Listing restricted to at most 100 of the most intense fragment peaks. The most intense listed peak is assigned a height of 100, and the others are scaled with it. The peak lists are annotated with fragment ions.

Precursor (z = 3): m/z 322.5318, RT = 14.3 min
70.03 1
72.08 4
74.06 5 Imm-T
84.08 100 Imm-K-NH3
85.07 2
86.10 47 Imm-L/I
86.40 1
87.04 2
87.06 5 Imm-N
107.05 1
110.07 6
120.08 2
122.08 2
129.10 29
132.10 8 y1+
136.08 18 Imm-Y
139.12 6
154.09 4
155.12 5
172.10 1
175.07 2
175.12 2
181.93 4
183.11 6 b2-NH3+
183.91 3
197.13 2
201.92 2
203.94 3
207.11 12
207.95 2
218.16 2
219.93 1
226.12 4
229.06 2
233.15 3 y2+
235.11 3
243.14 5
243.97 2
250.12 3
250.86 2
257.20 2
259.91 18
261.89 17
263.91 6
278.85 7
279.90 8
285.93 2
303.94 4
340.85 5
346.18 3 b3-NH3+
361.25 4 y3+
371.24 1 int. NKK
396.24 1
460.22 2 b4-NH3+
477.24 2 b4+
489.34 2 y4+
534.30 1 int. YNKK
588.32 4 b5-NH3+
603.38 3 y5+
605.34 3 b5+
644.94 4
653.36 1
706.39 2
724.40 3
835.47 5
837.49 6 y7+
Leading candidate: KAYNKKTL, 99%
Molecular formula: C44H76N12O12
Mass error: +3.1 ppm
Matched intensity: 52%
Cleavages seen: 6 of 7
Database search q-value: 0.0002
Protein: Glutamine and serine-rich protein 1 (QSER1, Q2KHR3)
Neutral mass: 964.574 Da
Order taken from the database: A2-Y3

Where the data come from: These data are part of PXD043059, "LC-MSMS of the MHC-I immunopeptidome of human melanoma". The biological material was derived from Homo sapiens. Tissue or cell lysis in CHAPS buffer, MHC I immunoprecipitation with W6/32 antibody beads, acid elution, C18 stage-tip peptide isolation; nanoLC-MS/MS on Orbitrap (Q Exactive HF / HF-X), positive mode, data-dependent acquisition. Experimental condition: extract: MHC class I immunoprecipitated peptides. The peptides were analyzed without enzymatic digestion.